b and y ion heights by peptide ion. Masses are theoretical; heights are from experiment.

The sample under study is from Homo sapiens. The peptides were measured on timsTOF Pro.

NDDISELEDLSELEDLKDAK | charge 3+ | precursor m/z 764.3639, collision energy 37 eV
230.077 [652] b2;
333.177 [630] y3;
345.104 [999] b3;
458.188 [630] b4;
461.272 [470] y4;
530.780 [398] y9++;
574.356 [854] y5;
688.351 [680] y12++;
689.383 [463] y6;
752.872 [601] y13++;
787.347 [369] b7;
809.415 [789] y14++;
818.425 [232] y7;
873.936 [449] y15++;
917.452 [615] y16++;
931.509 [405] y8;
973.994 [449] y17++;
1031.507 [775] y18++;
1060.552 [420] y9;
1147.584 [992] y10;
1260.668 [362] y11;
1375.695 [348] y12;
1504.738 [369] y13

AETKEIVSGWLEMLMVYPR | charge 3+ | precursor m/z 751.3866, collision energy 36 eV
435.235 [418] y3;
665.344 [434] y5;
672.346 [688] b12++;
672.356 [999] b6;
778.428 [270] y6;
909.462 [188] b16++;
1039.521 [369] b18++;
1101.557 [573] b10

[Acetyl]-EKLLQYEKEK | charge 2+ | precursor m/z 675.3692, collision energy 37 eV
276.155 [999] y2;
404.250 [804] y3;
526.324 [919] b4;
533.293 [666] y4;
654.382 [804] b5;
817.445 [792] b6;
946.488 [758] b7;
1074.583 [241] b8;
1203.626 [827] b9

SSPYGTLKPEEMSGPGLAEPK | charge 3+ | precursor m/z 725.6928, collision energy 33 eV
244.166 [453] y2;
356.205 [740] y7++;
384.716 [999] y8++;
466.248 [962] b9++;
557.329 [971] y5;
593.257 [416] b6;
614.351 [592] y6;
768.425 [564] y8;
855.457 [389] y9;
870.945 [796] y17++;
952.477 [749] y18++;
986.498 [620] y10;
1001.004 [416] y19++

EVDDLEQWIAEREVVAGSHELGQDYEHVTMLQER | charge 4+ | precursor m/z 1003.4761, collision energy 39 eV
701.299 [749] b6;
859.912 [999] y14++;
906.444 [590] b15++;
1064.990 [772] y18++;
1147.040 [556] b20++;
1150.042 [704] y20++

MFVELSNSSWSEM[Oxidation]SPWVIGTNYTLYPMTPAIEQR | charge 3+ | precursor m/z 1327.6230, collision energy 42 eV
432.220 [412] y3;
507.227 [503] b4;
521.771 [859] y9++;
603.303 [685] y10++;
620.311 [713] b5;
707.343 [363] b6;
713.394 [713] y6;
814.442 [217] y7;
927.956 [768] y16++;
984.498 [608] y17++;
995.450 [63] b9;
1034.033 [496] y18++;
1042.535 [370] y9;
1175.599 [999] y20++;
1205.598 [238] y10;
1419.730 [147] y12;
1544.640 [363] b13

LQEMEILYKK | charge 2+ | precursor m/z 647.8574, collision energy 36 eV
242.150 [525] b2;
275.208 [860] y2;
371.193 [190] b3;
551.355 [999] y4;
664.439 [401] y5;
793.482 [139] y6;
924.522 [438] y7;
1053.565 [467] y8;
1181.623 [401] y9

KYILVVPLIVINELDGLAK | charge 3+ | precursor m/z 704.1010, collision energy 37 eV
218.150 [739] y2;
388.255 [577] y4;
503.282 [81] y5;
518.334 [560] b4;
520.349 [845] b9++;
616.366 [674] y6;
617.402 [715] b5;
626.426 [869] b11++;
716.471 [796] b6;
745.409 [487] y7;
813.523 [690] b7;
859.452 [999] y8;
926.607 [187] b8;
972.536 [682] y9;
1039.691 [690] b9;
1071.604 [447] y10;
1138.760 [171] b10

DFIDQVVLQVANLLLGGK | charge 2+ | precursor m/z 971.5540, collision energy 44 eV
263.103 [614] b2;
374.240 [409] y4;
376.187 [653] b3;
487.324 [456] y5;
491.214 [378] b4;
619.272 [582] b5;
714.451 [779] y7;
718.341 [999] b6;
785.488 [614] y8;
817.409 [795] b7;
884.556 [456] y9;
930.493 [370] b8;
1012.615 [566] y10;
1058.552 [716] b9;
1125.699 [401] y11;
1157.620 [511] b10;
1224.767 [370] y12;
1566.921 [409] y15